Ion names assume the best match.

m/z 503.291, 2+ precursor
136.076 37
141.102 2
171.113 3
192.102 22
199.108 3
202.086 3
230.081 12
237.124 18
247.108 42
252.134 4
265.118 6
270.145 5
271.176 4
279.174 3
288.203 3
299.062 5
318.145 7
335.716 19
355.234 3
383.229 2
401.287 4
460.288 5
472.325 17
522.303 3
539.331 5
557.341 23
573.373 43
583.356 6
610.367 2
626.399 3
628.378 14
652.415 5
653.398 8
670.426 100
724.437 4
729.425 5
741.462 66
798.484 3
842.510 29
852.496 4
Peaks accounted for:
288.203	y2 +RL
401.287	y3 +I
472.325	y4 +A
573.373	y5 +T
670.426	y6 +P
335.716	y6²⁺
741.462	y7 +A
842.510	y8 +T
265.118	b2 +YT
271.176	y2-NH3
652.415	y6-H2O
653.398	y6-NH3
724.437	y7-NH3
247.108	b2-H2O
318.145	b3-H2O
237.124	a2
171.113	PT-CO internal
199.108	PT internal
252.134	TAP-H2O internal
270.145	TAP internal
383.229	PTAI internal
539.331	PTAIR internal
136.076	Imm-Y
Shortlist:
- YTAPTAIRL [99%]
PTMs: none
Calculated monoisotopic mass: 1004.5655 Da
Share of listed intensity explained: 79%
Bond coverage: 7 of 8
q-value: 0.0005
Protein: Acetyl-coenzyme A synthetase, cytoplasmic (ACSS2, Q9NR19)
Protein positions: 407-415
Precursor neutral mass: 1004.567 Da

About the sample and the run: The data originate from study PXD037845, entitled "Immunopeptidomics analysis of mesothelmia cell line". The sample was taken from Homo sapiens. Digestion: none; peptides measured without protease treatment. Acquisition instrument: Orbitrap Fusion.